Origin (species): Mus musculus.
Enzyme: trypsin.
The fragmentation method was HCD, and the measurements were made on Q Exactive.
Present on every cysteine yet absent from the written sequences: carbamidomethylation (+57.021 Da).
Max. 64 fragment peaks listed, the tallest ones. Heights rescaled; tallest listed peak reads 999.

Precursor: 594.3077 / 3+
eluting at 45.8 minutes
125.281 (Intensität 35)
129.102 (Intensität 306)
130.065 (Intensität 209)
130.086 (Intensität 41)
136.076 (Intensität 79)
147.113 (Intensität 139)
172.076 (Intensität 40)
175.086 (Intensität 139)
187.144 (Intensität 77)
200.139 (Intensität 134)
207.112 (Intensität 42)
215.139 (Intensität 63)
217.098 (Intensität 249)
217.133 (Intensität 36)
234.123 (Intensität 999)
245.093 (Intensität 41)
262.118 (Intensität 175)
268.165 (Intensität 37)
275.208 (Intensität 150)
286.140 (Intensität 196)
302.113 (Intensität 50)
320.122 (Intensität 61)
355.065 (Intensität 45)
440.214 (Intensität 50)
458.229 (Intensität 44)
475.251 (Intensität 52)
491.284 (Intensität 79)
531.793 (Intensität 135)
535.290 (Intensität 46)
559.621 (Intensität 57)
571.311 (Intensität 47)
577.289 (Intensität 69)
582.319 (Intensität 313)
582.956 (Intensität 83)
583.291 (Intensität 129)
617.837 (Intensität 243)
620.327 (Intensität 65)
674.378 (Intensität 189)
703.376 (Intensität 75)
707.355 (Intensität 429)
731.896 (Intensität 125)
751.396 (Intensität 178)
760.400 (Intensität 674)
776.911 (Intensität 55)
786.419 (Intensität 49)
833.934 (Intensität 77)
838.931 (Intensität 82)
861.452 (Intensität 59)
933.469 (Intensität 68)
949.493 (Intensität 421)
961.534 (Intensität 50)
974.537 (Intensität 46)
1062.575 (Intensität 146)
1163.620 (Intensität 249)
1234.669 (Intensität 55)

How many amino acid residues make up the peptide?
Its length is 15 residues.

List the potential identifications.
NFGDLATIK[GG]SESEKK (99%)

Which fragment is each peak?
| m/z | ion |
|---|---|
| 147.113 | y(1)+ |
| 275.208 | y(2)+ |
| 491.284 | y(4)+ |
| 620.327 | y(5)+ |
| 707.355 | y(6)+ |
| 949.493 | y(7)+ |
| 475.251 | y(7)++ |
| 1062.575 | y(8)+ |
| 531.793 | y(8)++ |
| 1163.620 | y(9)+ |
| 582.319 | y(9)++ |
| 1234.669 | y(10)+ |
| 617.837 | y(10)++ |
| 674.378 | y(11)++ |
| 731.896 | y(12)++ |
| 760.400 | y(13)++ |
| 833.934 | y(14)++ |
| 262.118 | b(2)+ |
| 129.102 | y(1)-H2O+ |
| 130.086 | y(1)-NH3+ |
| 751.396 | y(13)-H2O++ |
| 245.093 | b(2)-NH3+ |
| 302.113 | b(3)-NH3+ |
| 234.123 | a(2)+ |
| 187.144 | int(TI-CO) |
| 215.139 | int(TI) |
| 286.140 | int(GDL) |
| 320.122 | int(FGD) |

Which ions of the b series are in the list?
b2.

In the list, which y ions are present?
y1, y2, y4, y5, y6, y7, y8, y9, y10, y11, y12, y13 and y14.

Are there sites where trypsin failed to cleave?
Total missed: 1 (after K14).